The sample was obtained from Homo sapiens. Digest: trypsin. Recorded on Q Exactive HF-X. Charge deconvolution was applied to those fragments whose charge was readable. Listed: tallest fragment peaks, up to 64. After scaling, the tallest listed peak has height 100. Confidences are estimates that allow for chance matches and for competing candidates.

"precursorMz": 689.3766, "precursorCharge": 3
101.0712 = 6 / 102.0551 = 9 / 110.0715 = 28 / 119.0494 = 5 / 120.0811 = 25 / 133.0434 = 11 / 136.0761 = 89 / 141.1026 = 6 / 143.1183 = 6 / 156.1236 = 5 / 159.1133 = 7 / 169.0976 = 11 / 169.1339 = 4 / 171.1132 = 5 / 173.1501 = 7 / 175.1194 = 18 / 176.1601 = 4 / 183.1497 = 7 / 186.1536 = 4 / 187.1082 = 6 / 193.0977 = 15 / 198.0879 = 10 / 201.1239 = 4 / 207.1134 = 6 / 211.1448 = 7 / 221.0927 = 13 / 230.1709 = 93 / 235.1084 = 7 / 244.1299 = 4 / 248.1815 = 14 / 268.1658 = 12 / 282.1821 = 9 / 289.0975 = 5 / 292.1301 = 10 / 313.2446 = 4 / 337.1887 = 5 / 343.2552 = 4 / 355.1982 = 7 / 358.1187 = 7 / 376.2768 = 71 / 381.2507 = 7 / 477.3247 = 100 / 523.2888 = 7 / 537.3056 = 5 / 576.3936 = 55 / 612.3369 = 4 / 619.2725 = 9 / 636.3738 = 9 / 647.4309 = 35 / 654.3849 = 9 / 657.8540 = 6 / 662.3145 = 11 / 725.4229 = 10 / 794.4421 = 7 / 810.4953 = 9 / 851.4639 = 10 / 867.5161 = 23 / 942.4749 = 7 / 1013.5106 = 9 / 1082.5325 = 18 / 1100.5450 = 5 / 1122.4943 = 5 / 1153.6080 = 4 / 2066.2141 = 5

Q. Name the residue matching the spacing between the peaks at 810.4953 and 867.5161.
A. Gap: 57.0208 | Match: glycine (G) | Residue mass: 57.0215

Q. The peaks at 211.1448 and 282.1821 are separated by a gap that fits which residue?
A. The spacing comes out at 71.0373. That corresponds to alanine (A), residue mass 71.0371.

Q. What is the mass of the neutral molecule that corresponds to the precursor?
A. Evaluating 3 × (m/z − 1.00728) gives 2065.108 Da.

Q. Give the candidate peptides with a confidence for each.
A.
#1 LPAVSSVAC(+57.02)GASVGYAVTK(+229.16), secure, 99%

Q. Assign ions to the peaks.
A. y1 (376.28), y2 (477.32), y3 (576.39), y4 (647.43), y5 (810.50), y6 (867.52), b2 (211.14), b3 (282.18), b4 (381.25), b7 (654.38), b8 (725.42), b10 (942.47), b11 (1013.51), b12 (1100.55), b6-18 (537.31), b7-18 (636.37), b12-18 (1082.53), a2 (183.15), internal PA-28 (141.10), internal AV-28 (143.12), internal VS-28 (159.11), internal PA (169.10), internal AV (171.11), internal VS (187.11), internal GY-28 (193.10), internal VT (201.12), internal YA-28 (207.11), internal GY (221.09), internal YA (235.11), internal SVG (244.13), internal PAV (268.17), internal AC(+57.02)G (289.10), internal GYA (292.13), internal PAVS (355.20), imm(C(cam)) (133.04), imm(Y) (136.08), whole tag (230.17)

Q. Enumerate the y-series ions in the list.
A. y1, y2, y3, y4, y5 and y6.

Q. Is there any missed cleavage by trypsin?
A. None were missed.

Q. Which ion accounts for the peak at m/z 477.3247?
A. The ion observed at m/z 477.3247 is y2. It represents the last 2 residues (TK), charge 1+.

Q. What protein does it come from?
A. Regulator of chromosome condensation (RCC1, P18754), residues 344 to 362.